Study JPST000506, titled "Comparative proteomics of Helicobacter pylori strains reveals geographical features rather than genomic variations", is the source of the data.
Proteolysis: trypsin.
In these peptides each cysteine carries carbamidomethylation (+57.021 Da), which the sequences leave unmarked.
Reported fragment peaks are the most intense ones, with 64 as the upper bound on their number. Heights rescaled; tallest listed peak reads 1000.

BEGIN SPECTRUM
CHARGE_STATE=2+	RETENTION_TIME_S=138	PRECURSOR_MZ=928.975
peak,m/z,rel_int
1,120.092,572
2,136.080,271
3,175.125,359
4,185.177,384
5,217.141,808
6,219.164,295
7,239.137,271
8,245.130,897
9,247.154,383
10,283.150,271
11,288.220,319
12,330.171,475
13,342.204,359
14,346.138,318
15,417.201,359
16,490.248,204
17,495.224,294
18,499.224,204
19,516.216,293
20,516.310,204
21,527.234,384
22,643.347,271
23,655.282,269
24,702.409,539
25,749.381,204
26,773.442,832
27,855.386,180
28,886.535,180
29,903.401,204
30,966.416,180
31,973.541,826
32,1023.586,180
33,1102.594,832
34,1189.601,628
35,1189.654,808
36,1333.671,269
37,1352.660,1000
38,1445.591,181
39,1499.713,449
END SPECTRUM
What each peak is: y1 at 175.13, y4 at 516.31, y6 at 702.41, y7 at 773.44, y8 at 886.54, y9 at 973.54, y10 at 1102.59, y11 at 1189.65, y12 at 1352.66, y13 at 1499.71, EVL internal at 342.20, SESL internal at 417.20, PFYS internal at 495.22
What it could be:
#1 IFPFYSESLASVEVLR (prob. 0.90)
Formula: C88H133N19O25 | Theoretical neutral mass: 1855.9720 Da | Share of listed intensity explained: 44% | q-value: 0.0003 | Protein: Large ribosomal subunit protein bL19 (rplS, P56044) | Organism: Helicobacter pylori | Neutral mass: 1855.935 Da